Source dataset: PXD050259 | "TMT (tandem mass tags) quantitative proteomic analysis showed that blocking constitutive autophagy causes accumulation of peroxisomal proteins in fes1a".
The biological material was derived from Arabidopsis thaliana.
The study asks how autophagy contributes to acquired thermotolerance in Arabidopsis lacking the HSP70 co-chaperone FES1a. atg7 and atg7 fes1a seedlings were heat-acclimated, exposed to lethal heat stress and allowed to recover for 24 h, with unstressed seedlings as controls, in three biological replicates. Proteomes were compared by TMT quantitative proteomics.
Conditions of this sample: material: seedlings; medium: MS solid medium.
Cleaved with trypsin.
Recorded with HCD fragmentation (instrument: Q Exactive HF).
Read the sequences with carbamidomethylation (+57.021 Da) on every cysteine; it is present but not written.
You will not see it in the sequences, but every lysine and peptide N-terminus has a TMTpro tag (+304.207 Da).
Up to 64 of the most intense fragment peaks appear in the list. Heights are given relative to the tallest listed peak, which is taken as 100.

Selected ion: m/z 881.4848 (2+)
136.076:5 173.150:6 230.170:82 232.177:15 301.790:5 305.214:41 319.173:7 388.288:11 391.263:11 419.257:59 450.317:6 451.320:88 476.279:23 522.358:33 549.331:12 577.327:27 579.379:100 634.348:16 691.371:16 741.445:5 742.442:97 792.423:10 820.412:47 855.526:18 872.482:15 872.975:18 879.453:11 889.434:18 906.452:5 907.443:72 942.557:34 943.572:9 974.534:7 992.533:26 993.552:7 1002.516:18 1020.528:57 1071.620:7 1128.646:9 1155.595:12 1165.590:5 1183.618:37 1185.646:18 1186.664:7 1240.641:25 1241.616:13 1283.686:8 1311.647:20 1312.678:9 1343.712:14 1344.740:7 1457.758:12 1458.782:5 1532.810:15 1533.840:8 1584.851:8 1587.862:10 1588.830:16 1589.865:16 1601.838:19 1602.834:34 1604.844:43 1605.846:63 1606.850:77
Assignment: NGTGGESIYGAK
Reliability: 0.99
Calculated mass: 1760.9554 Da
Precursor mass error: -0.2 ppm
Bonds covered: 11 of 11
Precursor neutral mass: 1760.955 Da
Labelled peaks:
136.076 5 imm(Y)
173.150 6 none
230.170 82 none
232.177 15 none
301.790 5 none
305.214 41 cleaved tag
319.173 7 none
388.288 11 none
391.263 11 a1
419.257 59 b1
450.317 6 none
451.320 88 y1
476.279 23 b2
522.358 33 y2
549.331 12 a3
577.327 27 b3
579.379 100 y3
634.348 16 b4
691.371 16 b5
741.445 5 none
742.442 97 y4
792.423 10 none
820.412 47 b6
855.526 18 y5
872.482 15 precursor-H2O²⁺
872.975 18 precursor-NH3²⁺
879.453 11 a7
889.434 18 b7-H2O
906.452 5 none
907.443 72 b7
942.557 34 y6
943.572 9 none
974.534 7 none
992.533 26 a8
993.552 7 none
1002.516 18 b8-H2O
1020.528 57 b8
1071.620 7 none
1128.646 9 none
1155.595 12 none
1165.590 5 b9-H2O
1183.618 37 none
1185.646 18 y9
1186.664 7 none
1240.641 25 none
1241.616 13 none
1283.686 8 none
1311.647 20 b11
1312.678 9 none
1343.712 14 y11
1344.740 7 none
1457.758 12 none
1458.782 5 none
1532.810 15 none
1533.840 8 none
1584.851 8 none
1587.862 10 none
1588.830 16 none
1589.865 16 none
1601.838 19 none
1602.834 34 none
1604.844 43 none
1605.846 63 none
1606.850 77 none